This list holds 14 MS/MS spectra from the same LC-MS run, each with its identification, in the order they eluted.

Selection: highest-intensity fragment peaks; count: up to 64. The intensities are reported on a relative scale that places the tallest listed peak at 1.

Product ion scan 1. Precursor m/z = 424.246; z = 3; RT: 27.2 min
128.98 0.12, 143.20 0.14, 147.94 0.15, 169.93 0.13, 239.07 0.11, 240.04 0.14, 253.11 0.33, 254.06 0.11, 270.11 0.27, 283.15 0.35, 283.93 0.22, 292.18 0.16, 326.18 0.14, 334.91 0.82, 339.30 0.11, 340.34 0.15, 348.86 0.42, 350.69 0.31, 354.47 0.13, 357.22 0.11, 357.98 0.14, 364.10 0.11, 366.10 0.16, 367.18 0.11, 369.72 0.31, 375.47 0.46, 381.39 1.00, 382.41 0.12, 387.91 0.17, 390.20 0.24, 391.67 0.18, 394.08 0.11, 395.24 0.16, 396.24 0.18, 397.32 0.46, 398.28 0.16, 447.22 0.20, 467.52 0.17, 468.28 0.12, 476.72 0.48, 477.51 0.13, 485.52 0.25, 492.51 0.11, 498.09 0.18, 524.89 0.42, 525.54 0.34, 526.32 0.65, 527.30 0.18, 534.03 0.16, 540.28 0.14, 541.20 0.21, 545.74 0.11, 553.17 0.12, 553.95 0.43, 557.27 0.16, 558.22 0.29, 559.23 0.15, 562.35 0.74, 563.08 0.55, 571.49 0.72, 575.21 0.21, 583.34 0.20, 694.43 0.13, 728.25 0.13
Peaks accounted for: y1+ +E = 147.94; y4+ +KNG = 447.22; y5+ +Q = 575.21; b2+ +LR = 270.11; b4+ +QK = 526.32; b5+ +G = 583.34; b6++ +L = 348.86; b8++ +QK = 476.72; b9++ +N = 534.03; b10++ +G = 562.35; b10+++ = 375.47; b5++ or y8+++ = 292.18; b4+ isotope = 527.30
Suggested sequence: LRQKGLQKNGE (0.99)

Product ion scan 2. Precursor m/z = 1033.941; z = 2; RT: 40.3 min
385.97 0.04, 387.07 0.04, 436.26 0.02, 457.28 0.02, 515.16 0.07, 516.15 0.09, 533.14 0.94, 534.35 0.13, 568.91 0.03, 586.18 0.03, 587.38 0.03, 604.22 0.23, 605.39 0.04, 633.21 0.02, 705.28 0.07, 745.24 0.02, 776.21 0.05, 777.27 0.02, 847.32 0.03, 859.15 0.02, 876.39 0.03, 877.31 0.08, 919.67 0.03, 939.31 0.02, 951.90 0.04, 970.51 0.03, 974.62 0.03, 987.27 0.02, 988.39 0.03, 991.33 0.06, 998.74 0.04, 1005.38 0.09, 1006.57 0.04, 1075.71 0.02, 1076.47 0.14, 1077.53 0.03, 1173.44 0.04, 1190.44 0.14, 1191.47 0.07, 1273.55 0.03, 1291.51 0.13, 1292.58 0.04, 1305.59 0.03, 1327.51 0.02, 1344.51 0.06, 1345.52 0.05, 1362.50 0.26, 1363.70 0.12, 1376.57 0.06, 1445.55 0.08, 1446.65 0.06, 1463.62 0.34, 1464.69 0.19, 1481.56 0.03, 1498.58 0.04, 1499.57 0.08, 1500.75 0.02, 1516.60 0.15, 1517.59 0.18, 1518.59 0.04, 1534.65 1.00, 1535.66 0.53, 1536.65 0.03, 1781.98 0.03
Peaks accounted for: y4+ = 436.26; y5+ +P = 533.14; y6+ +A = 604.22; y7+ +T = 705.28; y8+ +A = 776.21; y9+ +T = 877.31; y10+ +N = 991.33; y13+ +NEA = 1305.59; b7+ = 633.21; b9+ +EN = 876.39; b10+ +E = 1005.38; b11+ +A = 1076.47; b12+ +N = 1190.44; b13+ +T = 1291.51; b14+ +A = 1362.50; b15+ +T = 1463.62; b16+ +A = 1534.65; y5-H2O+ = 515.16; y5-NH3+ = 516.15; y6-H2O+ = 586.18; b8-NH3+ = 745.24; b10-H2O+ = 987.27; b10-NH3+ = 988.39; b13-H2O+ = 1273.55; b14-H2O+ = 1344.51; b15-H2O+ = 1445.55; b16-H2O+ = 1516.60; b16-NH3+ = 1517.59; y8+ isotope = 777.27; b10+ isotope = 1006.57; b11+ isotope = 1077.53; b13+ isotope = 1292.58; b15+ isotope = 1464.69; b16-NH3+ isotope = 1518.59; b16+ isotope = 1535.66
Suggested sequence: SAKGSSDENEANTATAPSSNE (0.99)

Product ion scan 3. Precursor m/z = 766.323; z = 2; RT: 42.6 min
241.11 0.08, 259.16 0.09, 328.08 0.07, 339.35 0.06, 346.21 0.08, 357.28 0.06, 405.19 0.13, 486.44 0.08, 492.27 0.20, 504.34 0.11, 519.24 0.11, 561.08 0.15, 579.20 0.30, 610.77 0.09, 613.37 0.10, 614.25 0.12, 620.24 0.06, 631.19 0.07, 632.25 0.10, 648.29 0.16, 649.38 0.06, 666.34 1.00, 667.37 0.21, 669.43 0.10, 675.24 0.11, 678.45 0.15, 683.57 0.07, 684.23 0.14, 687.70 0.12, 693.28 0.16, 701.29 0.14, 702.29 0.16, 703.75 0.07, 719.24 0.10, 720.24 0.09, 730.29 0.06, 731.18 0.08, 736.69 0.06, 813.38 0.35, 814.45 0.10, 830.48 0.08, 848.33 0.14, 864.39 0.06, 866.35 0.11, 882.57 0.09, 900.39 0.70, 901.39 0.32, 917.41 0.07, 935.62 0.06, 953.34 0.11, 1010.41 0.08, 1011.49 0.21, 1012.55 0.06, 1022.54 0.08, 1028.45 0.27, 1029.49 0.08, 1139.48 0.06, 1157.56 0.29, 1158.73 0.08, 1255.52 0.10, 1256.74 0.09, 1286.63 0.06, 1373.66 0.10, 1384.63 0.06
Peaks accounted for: y3+ +KEE = 405.19; y4+ +S = 492.27; y5+ +S = 579.20; y6+ +S = 666.34; y7+ +F = 813.38; y8+ +S = 900.39; y9+ +Q = 1028.45; y10+ +E = 1157.56; y11+ +E = 1286.63; y12+ +S = 1373.66; b5+ = 504.34; b6+ +Q = 632.25; b7+ +S = 719.24; b8+ +F = 866.35; b9+ +S = 953.34; b12+ +SSK = 1255.52; b13+ +E = 1384.63; y2-H2O+ = 259.16; y6-H2O+ = 648.29; y9-H2O+ = 1010.41; y9-NH3+ = 1011.49; y10-H2O+ = 1139.48; y12-H2O++ = 678.45; b4-H2O+ = 357.28; b6-H2O+ = 614.25; b7-H2O+ = 701.29; b7-NH3+ = 702.29; b8-H2O+ = 848.33; b10-H2O+ = 1022.54; y6-H2O+ isotope = 649.38; y6+ isotope = 667.37; y7+ isotope = 814.45; y8+ isotope = 901.39; y9-NH3+ isotope = 1012.55; y9+ isotope = 1029.49; y10+ isotope = 1158.73
Suggested sequence: ASSEEQSFSSSKEE (0.99)

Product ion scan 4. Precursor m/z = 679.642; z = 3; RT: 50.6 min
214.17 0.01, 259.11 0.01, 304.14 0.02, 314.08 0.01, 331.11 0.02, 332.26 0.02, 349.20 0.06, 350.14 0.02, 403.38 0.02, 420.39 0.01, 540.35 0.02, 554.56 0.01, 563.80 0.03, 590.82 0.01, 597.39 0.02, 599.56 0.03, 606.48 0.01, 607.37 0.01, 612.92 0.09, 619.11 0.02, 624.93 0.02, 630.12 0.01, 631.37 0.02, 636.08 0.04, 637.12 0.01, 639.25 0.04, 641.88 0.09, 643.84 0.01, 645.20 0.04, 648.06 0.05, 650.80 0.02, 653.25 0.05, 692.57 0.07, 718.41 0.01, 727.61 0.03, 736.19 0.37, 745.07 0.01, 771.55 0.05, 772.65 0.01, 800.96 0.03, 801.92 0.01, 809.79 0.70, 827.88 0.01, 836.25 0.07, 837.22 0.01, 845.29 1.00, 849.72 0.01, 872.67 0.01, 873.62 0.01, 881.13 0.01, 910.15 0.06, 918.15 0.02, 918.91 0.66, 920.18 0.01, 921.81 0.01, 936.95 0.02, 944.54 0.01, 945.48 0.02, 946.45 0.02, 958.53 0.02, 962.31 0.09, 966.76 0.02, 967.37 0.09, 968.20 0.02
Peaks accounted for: y5+ = 639.25; y9++ = 599.56; y11++ +GE = 692.57; y12++ +S = 736.19; y13++ +F = 809.79; y15++ +FA = 918.91; y16++ +S = 962.31; y16+++ = 641.88; b3+ +NSF = 349.20; b3-H2O+ = 331.11; b3-NH3+ = 332.26; b11-H2O++ or y15+++ = 612.92; y14++ or b14++ = 845.29; b3+ isotope = 350.14
Suggested sequence: NSFAFSGEC[Carbamidomethyl]KNRKYAEE (0.99)

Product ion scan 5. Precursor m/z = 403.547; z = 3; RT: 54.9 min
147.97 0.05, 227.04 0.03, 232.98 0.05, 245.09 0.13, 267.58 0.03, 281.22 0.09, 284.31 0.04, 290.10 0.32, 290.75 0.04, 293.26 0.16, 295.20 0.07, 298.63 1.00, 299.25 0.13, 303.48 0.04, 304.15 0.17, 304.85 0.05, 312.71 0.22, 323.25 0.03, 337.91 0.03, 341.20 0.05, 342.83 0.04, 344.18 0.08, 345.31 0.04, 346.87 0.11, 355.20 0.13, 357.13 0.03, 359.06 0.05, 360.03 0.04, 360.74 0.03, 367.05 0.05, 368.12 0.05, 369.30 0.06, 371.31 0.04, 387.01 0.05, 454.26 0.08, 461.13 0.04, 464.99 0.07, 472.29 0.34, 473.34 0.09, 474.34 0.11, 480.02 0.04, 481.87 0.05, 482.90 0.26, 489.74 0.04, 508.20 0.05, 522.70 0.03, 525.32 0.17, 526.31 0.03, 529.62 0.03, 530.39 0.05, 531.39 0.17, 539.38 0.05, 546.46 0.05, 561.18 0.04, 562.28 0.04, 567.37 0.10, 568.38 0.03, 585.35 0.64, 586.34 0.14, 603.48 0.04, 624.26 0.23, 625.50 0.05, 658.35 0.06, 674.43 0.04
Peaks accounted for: y1+ +E = 147.97; y2+ +P = 245.09; y3+ +V = 344.18; y4+ +K = 472.29; y5+ +L = 585.35; y5++ = 293.26; b5+ = 525.32; b6+ +V = 624.26; b6++ = 312.71; b9++ +LKV = 482.90; b10++ +P = 531.39; y4-H2O+ = 454.26; y5-H2O+ = 567.37; y4+ isotope = 473.34; b5+ isotope = 526.31; y5+ isotope = 586.34
Suggested sequence: SAHDNVLKVPE (0.99)

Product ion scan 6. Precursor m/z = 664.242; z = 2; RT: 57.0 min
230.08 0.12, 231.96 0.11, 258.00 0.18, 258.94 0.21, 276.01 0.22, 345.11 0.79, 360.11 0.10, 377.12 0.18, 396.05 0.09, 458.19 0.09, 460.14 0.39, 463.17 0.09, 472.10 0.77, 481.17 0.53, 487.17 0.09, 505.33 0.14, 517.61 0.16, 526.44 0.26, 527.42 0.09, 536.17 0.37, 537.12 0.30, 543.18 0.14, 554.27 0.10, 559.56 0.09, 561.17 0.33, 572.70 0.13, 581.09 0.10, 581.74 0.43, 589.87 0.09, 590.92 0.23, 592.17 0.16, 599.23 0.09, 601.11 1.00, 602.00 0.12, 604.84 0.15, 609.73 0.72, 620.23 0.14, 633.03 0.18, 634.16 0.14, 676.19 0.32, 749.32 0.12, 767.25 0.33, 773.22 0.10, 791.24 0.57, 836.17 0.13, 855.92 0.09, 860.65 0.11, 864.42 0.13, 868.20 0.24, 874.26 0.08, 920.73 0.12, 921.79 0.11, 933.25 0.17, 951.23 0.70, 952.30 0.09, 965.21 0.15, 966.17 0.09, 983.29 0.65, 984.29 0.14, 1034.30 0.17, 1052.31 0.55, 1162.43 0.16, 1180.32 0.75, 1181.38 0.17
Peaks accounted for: y2+ +QE = 276.01; y3+ +T = 377.12; y4+ +C[Carbamidomethyl] = 537.12; y6+ +DD = 767.25; y7+ +T = 868.20; y8+ +D = 983.29; b2+ +C[Carbamidomethyl]A = 231.96; b3+ +I = 345.11; b4+ +D = 460.14; b5+ +T = 561.17; b6+ +D = 676.19; b7+ +D = 791.24; b8+ +C[Carbamidomethyl] = 951.23; b9+ +T = 1052.31; b10+ +Q = 1180.32; y2-H2O+ = 258.00; y3-NH3+ = 360.11; y8-H2O+ = 965.21; b5-H2O+ = 543.18; b7-H2O+ = 773.22; b8-H2O+ = 933.25; b9-H2O+ = 1034.30; b10-H2O+ = 1162.43; b8+ isotope = 952.30; y8-H2O+ isotope = 966.17; y8+ isotope = 984.29; b10+ isotope = 1181.38
Suggested sequence: C[Carbamidomethyl]AIDTDDC[Carbamidomethyl]TQE (0.99)

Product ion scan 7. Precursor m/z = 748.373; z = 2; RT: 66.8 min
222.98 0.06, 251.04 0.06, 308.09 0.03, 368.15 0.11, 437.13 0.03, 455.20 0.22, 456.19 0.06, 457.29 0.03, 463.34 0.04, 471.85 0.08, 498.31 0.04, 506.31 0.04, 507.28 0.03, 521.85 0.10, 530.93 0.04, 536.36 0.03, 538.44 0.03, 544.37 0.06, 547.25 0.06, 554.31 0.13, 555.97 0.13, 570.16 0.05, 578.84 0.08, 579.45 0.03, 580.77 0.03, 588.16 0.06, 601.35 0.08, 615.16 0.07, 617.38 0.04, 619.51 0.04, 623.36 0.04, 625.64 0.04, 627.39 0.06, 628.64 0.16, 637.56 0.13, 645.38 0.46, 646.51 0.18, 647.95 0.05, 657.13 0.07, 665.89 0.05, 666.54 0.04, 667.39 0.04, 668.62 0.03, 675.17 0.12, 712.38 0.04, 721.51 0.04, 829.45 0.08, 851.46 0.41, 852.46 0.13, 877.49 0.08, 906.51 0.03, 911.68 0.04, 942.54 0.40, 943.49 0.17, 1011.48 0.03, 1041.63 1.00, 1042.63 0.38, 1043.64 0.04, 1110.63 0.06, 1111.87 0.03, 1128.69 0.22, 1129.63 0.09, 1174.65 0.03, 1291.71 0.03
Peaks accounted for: y3+ +YGE = 368.15; y4+ +S = 455.20; y5+ +V = 554.31; y6+ +L = 667.39; y8+ +PS = 851.46; b4+ = 457.29; b5+ +S = 544.37; b6+ +T = 645.38; b8+ +PS = 829.45; b9+ +L = 942.54; b10+ +V = 1041.63; b11+ +S = 1128.69; b13++ +YG = 675.17; y4-H2O+ = 437.13; y5-H2O+ = 536.36; b6-H2O+ = 627.39; b11-H2O+ = 1110.63; b11-H2O++ = 555.97; b12-H2O++ = 637.56; a6+ = 617.38; y4+ isotope = 456.19; b6+ isotope = 646.51; y8+ isotope = 852.46; b9+ isotope = 943.49; b10+ isotope = 1042.63; b11+ isotope = 1129.63
Suggested sequence: VSNRSTPSLVSYGE (0.99)

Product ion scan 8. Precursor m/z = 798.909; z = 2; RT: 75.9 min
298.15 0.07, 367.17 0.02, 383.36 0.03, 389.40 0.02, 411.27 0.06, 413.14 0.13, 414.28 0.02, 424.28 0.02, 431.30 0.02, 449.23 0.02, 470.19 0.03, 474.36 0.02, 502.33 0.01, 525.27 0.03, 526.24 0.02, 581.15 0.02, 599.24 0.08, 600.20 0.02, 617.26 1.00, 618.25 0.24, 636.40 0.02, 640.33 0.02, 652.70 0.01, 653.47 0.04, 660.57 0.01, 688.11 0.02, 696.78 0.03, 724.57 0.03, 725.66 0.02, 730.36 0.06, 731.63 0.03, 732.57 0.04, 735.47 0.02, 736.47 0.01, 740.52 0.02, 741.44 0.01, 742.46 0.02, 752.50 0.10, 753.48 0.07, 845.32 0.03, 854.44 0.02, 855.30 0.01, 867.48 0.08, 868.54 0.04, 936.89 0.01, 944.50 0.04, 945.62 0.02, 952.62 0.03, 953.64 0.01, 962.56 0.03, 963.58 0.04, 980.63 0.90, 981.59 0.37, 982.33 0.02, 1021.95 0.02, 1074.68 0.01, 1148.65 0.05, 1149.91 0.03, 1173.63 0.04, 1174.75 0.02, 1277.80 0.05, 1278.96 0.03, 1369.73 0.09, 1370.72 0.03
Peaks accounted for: y4+ = 449.23; y6+ +PA = 617.26; y7+ +I = 730.36; y8+ +D = 845.32; y9+ +V = 944.50; y11+ +TQ = 1173.63; y13+ +PV = 1369.73; b4+ = 424.28; b5+ +T = 525.27; b6+ +Q = 653.47; b7+ +V = 752.50; b8+ +D = 867.48; b9+ +I = 980.63; b11+ +PA = 1148.65; b12+ +E = 1277.80; y6-H2O+ = 599.24; b6-NH3+ = 636.40; b7-NH3+ = 735.47; b9-H2O+ = 962.56; b9-NH3+ = 963.58; a7+ = 724.57; a9+ = 952.62; y6-H2O+ isotope = 600.20; y6+ isotope = 618.25; b7-NH3+ isotope = 736.47; b8+ isotope = 868.54; y9+ isotope = 945.62; b9+ isotope = 981.59; y11+ isotope = 1174.75; b12+ isotope = 1278.96; y13+ isotope = 1370.72
Suggested sequence: KVPVTQVDIPAEDGE (0.99)

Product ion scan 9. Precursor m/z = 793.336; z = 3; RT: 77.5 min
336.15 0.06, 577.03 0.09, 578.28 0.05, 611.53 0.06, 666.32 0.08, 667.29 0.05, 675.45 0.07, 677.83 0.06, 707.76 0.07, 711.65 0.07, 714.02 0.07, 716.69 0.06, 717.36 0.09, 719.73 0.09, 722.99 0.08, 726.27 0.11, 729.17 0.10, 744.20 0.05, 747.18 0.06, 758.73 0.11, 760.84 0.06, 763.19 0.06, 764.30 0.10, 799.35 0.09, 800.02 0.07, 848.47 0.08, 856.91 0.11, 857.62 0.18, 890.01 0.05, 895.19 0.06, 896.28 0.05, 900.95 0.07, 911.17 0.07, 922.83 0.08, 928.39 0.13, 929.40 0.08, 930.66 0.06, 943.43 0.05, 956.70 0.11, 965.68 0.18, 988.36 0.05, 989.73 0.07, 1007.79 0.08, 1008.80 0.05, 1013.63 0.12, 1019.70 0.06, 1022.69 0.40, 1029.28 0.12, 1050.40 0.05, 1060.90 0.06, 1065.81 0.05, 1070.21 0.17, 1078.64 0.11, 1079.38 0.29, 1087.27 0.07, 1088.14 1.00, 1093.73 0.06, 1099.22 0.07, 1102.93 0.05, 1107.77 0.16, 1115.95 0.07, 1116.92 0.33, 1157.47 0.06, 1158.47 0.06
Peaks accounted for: y3+ +MGE = 336.15; y6+ +SEN = 666.32; y8+ +FD = 928.39; y9+ +T = 1029.28; y10+ +Q = 1157.47; y16++ = 895.19; y17++ +A = 930.66; b13++ = 611.53; b14++ +Q = 675.45; b15++ +T = 726.27; b16++ +F = 799.35; b17++ +D = 856.91; y7-NH3+ = 764.30; b21-H2O++ = 1078.64; y8+ isotope = 929.40
Suggested sequence: ASSTGDATSDLSKQTFDSENMGE (0.99)

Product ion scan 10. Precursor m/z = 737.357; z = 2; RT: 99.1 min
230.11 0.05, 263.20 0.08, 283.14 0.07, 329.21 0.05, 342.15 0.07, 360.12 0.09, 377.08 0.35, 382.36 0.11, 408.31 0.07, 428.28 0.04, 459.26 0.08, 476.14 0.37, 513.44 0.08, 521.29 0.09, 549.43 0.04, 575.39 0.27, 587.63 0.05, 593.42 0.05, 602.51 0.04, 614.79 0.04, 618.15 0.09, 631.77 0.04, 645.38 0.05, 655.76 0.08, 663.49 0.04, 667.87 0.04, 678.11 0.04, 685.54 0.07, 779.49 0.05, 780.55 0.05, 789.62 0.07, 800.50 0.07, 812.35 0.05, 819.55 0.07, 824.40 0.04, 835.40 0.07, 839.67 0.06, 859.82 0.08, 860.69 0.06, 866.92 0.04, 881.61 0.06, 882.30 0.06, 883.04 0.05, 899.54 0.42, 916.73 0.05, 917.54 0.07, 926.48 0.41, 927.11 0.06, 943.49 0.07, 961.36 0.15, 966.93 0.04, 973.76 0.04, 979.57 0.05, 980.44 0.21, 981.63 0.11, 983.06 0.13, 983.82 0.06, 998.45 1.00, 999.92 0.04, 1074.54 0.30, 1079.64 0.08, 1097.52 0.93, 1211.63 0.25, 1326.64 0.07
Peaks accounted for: y2+ +DE = 263.20; y3+ +N = 377.08; y4+ +V = 476.14; y5+ +V = 575.39; y9+ = 961.36; y10+ +L = 1074.54; b5+ = 513.44; b7+ +GD = 685.54; b8+ +D = 800.50; b9+ +V = 899.54; b10+ +V = 998.45; b11+ +V = 1097.52; b12+ +N = 1211.63; b13+ +D = 1326.64; y3-NH3+ = 360.12; y4-NH3+ = 459.26; y9-H2O+ = 943.49; b3-H2O+ = 283.14; b4-H2O+ = 382.36; b9-NH3+ = 882.30; b10-H2O+ = 980.44; b11-H2O+ = 1079.64; b10-H2O+ isotope = 981.63
Suggested sequence: NVSVLGDDVVVNDE (0.99)

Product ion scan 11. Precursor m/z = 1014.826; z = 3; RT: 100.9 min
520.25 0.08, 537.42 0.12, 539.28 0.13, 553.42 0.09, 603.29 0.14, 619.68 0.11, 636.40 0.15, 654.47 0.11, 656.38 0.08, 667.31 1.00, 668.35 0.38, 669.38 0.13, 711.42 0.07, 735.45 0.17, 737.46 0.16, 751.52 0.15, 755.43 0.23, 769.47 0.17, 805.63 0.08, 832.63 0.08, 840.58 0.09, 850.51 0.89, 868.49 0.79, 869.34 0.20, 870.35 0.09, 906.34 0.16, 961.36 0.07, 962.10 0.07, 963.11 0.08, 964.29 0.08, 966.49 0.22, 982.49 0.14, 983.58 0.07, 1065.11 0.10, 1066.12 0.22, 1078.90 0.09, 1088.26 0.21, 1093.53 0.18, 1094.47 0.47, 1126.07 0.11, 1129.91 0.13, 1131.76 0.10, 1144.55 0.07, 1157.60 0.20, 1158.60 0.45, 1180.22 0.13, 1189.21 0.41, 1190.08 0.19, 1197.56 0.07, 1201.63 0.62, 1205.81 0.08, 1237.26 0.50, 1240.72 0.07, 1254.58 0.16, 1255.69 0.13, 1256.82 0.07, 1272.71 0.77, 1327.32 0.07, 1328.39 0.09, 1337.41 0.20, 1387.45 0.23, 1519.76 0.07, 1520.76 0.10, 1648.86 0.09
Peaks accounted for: y5+ = 667.31; y8+ +LSD = 982.49; y10+ +SQ = 1197.56; y11+ +G = 1254.58; y16++ = 906.34; y17++ +N = 963.11; y19++ +GF = 1065.11; y22++ +GAG = 1157.60; b26++ = 1237.26; y26-H2O++ = 1327.32; b8-H2O+ = 711.42; b15-H2O++ = 656.38; y20++ or y9-NH3+ = 1093.53; y5+ isotope = 668.35; y8+ isotope = 983.58; y11+ isotope = 1255.69
Suggested sequence: AAQTQAASGAGGFNPFAKLGSQLSDPKFM[Oxidation]E (0.90)

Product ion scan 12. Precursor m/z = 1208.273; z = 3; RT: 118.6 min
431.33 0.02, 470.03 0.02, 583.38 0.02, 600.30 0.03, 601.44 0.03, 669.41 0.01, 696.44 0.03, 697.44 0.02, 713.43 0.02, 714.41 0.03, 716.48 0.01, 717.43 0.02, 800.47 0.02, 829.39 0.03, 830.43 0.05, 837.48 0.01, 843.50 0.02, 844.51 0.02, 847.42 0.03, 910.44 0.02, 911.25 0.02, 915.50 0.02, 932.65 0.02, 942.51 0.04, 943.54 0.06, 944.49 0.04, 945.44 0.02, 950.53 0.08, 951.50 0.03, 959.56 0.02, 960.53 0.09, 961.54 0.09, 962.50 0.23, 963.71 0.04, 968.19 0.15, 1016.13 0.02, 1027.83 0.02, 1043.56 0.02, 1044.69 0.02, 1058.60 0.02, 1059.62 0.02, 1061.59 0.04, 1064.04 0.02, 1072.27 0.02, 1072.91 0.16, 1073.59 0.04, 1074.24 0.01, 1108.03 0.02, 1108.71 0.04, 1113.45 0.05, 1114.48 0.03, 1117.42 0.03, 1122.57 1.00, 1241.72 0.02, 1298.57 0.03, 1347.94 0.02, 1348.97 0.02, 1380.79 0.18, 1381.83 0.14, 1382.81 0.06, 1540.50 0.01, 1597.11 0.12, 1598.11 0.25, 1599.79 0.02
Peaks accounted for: y4+ = 431.33; y13+ = 1380.79; b9+ = 1117.42; b13+ = 1599.79; b18++ = 1072.91; b24++ = 1347.94; b28++ = 1597.11; y13+ isotope = 1381.83
Suggested sequence: TYDQEHLDDNRVLGYNPLVPAALVQQEIPVSE (0.90)

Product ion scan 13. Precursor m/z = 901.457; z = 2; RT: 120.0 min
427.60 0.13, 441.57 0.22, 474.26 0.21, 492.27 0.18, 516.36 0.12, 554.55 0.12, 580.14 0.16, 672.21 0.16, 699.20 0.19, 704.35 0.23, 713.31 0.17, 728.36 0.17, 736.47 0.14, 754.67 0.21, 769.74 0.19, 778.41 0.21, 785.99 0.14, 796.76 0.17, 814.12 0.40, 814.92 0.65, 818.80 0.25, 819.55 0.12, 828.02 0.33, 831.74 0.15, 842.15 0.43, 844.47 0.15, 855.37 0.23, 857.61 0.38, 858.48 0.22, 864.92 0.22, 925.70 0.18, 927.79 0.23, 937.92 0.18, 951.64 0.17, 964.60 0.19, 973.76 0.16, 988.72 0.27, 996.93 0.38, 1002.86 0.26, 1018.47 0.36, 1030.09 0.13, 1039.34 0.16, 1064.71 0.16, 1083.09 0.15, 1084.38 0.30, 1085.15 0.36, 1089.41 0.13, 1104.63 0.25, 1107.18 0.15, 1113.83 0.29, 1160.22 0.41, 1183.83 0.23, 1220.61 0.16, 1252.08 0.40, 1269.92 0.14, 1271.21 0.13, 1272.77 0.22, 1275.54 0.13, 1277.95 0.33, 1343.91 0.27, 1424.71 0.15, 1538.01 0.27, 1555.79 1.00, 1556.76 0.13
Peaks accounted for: y7+ = 818.80; y9+ +LG = 988.72; b9+ = 927.79; b11+ +GE = 1113.83; b13+ +DD = 1343.91; b15+ +VI = 1555.79; y4-H2O+ = 441.57; b8-H2O+ = 796.76; b15-H2O+ = 1538.01; b15+ isotope = 1556.76
Suggested sequence: TALQLADTLGEDDVIVE (0.99)

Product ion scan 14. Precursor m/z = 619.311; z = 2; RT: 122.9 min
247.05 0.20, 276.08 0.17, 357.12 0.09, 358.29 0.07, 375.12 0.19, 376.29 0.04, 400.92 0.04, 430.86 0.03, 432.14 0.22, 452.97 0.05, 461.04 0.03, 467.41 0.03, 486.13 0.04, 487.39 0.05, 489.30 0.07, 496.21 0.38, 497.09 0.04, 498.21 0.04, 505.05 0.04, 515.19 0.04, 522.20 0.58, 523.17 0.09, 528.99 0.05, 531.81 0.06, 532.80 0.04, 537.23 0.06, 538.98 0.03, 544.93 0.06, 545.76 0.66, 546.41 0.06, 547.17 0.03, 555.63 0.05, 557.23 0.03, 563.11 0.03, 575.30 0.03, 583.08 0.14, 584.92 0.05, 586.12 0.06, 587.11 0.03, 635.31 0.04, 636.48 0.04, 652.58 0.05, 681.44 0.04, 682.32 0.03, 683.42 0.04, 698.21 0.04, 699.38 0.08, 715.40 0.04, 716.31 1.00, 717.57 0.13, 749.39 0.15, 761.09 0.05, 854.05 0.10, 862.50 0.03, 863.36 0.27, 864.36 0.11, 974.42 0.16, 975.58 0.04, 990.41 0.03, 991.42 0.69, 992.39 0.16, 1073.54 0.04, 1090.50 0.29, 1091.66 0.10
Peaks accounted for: y2+ +VE = 247.05; y3+ +Q = 375.12; y4+ +F = 522.20; y5+ +L = 635.31; y6+ +N = 749.39; y7+ +I = 862.50; b4+ = 489.30; b6+ +NL = 716.31; b7+ +F = 863.36; b8+ +Q = 991.42; y3-H2O+ = 357.12; b5-NH3+ = 586.12; b6-H2O+ = 698.21; b8-NH3+ = 974.42; y9+ or b9+ = 1090.50; y3+ isotope = 376.29; y4+ isotope = 523.17; b5-NH3+ isotope = 587.11; b7+ isotope = 864.36; b8-NH3+ isotope = 975.58; b8+ isotope = 992.39
Suggested sequence: M[Oxidation]LDINLFQVE (0.85); or LM[Oxidation]DINLFQVE (0.10)

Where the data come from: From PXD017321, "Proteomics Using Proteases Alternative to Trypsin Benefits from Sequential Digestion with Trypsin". Sample organism: Schizosaccharomyces pombe OY26. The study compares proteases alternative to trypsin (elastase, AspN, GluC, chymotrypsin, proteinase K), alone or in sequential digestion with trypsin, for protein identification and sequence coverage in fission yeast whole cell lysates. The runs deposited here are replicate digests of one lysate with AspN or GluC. The sample: strain: oy26; material: whole cell lysate; extract: in-gel digest with GluC. Digestion was done with Glu-C. Instrument: LTQ Orbitrap Elite (fragmentation by CID). Fragment tolerance: 0.5 m/z.